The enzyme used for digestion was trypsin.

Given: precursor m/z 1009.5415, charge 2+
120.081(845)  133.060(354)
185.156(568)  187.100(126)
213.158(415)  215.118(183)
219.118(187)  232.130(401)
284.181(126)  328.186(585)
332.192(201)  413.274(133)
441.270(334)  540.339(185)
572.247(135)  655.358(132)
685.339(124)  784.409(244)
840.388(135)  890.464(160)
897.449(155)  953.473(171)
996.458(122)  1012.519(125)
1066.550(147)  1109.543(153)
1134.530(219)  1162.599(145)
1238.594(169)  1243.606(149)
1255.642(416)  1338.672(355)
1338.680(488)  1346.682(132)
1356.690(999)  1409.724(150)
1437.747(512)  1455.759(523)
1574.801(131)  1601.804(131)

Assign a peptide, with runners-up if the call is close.
IVDLVDELDKDTVFALVN
Estimated confidence: firm, 99%

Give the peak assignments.
imm F: 120.081
y(1): 133.060
b(2): 213.158
y(2): 232.130
b(3): 328.186
a(4): 413.274
b(4): 441.270
b(5): 540.339
b(7): 784.409
b(9): 1012.519
b(11): 1255.642
b(12)-H2O: 1338.680
y(12)-NH3: 1346.682
b(12): 1356.690
b(13)-H2O: 1437.747
b(13): 1455.759